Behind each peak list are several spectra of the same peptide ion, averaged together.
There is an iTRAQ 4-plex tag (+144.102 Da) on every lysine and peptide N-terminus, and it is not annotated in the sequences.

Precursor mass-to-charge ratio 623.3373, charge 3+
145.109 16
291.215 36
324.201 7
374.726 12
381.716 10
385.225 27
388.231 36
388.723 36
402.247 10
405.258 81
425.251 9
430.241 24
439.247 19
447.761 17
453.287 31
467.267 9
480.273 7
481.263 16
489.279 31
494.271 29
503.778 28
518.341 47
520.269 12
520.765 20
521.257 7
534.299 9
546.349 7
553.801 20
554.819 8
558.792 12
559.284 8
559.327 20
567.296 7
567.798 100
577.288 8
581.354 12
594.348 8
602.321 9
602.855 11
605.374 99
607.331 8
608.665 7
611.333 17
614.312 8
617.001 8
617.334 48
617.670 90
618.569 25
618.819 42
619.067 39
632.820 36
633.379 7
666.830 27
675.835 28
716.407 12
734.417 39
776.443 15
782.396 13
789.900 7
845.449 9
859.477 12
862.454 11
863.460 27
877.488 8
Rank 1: EKTETQEESLNK (0.99)
Elemental formula: C70[13C]9H134N19[15N]3O29
Calculated monoisotopic mass: 1866.9900 Da
Bond coverage: 10 of 11
Order not shown by the fragments: E1-K2
Peaks accounted for: y1 = 291.215; y2 = 405.258; y3 = 518.341; y4 = 605.374; y5 = 734.417; y6 = 863.460; b2 = 546.349; b3^2 = 324.201; b4 = 776.443; b4^2 = 388.723; b5 = 877.488; b5^2 = 439.247; b7^2 = 567.798; b9^2 = 675.835; y2-NH3 = 388.231; y5-H2O = 716.407; y6-H2O = 845.449; b5-H2O = 859.477; b5-H2O^2 = 430.241; b6-H2O^2 = 494.271; b7-H2O^2 = 558.792; b7-NH3^2 = 559.284; b9-H2O^2 = 666.830; precursor-H2O^3 = 617.334; whole tag = 145.109; precursor-H2O^3 M+1 = 617.670

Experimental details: Source organism: Plasmodium falciparum. Which fragmentation method? HCD.